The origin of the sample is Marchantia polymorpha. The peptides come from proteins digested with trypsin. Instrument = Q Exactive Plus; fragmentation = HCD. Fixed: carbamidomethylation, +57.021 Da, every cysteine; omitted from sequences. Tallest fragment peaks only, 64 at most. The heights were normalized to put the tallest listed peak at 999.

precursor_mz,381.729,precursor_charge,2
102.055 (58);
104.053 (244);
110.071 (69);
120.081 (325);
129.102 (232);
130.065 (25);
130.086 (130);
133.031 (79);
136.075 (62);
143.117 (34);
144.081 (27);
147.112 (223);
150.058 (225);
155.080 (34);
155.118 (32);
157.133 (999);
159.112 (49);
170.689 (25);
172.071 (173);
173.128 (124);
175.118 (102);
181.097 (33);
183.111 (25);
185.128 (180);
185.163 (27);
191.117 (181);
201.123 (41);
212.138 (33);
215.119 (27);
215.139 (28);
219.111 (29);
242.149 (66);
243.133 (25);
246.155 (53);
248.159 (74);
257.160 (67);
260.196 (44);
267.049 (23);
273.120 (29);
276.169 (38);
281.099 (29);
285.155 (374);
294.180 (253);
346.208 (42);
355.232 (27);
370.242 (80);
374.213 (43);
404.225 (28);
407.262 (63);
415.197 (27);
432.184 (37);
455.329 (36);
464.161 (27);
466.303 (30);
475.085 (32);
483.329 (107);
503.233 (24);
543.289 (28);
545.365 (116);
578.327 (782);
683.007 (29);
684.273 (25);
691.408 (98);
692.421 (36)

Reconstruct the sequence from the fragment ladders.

Converting the precursor at m/z 381.729 (2+) to neutral mass gives 761.443 Da.

y ladder, read from the C-terminal end, beginning with water plus a proton (19.018):
y1 147.112: +128.094 = K
y2 294.180: +147.068 = F
y3 407.262: +113.082 = L/I
y5 578.327: +171.065 = a mass that would fit G + N
y6 691.408: +113.081 = L/I
Last y ion to whole peptide (MH+): 71.04 = A

Here is the b series, read from the N-terminus and starting from a proton (1.007):
b2 185.128: +184.121 = a mass that would fit A + L/I
b3 242.149: +57.021 = G

Joining the ladders at b 242.149 and y 407.262: 114.05 = N

The match is ALGNLFK (calculated mass 761.444 Da). The steps do not tell L from I, so the letters chosen there are not shown by the ladders.

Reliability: confident
Identified fragments:
immonium F 120.081
y_1-H2O 129.102
y_1-NH3 130.086
y_1 147.112
a_2 157.133
int GN 172.071
b_2 185.128
b_3 242.149
y_2-H2O 276.169
int LGN 285.155
y_2 294.180
y_6^2+ 346.208
y_3 407.262
y_5 578.327
y_6 691.408